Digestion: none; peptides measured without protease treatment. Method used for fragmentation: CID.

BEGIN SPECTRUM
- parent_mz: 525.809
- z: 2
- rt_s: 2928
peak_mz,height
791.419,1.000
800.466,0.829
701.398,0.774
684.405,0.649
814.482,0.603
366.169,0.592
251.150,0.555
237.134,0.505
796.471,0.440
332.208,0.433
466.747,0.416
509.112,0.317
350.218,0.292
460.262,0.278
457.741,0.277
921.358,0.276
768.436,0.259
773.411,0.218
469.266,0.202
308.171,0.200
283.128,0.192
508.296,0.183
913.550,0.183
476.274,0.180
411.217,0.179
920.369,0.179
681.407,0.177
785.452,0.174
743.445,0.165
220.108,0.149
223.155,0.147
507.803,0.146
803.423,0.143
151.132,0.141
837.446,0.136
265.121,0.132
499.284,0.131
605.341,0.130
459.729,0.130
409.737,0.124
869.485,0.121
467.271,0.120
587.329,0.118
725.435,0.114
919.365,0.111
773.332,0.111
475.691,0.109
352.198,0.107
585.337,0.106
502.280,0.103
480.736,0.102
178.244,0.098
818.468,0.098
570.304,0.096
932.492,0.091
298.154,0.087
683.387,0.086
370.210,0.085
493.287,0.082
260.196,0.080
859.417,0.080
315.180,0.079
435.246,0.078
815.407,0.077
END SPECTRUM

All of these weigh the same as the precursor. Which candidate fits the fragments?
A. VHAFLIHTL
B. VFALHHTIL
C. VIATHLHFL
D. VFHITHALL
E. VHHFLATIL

Answer: A

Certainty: confident, 98%
Ions assigned:
ion	m/z
b2	237.13
b3	308.17
y3-H2O	352.20
y3	370.21
b7++	409.74
b8++	460.26
y8-H2O++	467.27
y8++	476.27
b6	681.41
y6-H2O	725.44
y6	743.45
y7-H2O	796.47
y7	814.48
b7	818.47
Looks chimeric with: HLVPASWKL, 2+, precursor 525.81. Ions: b2 251.15, y2 260.20, b3 350.22, b6 605.34, y6 701.40, b7 791.42, y7 800.47, y8 913.55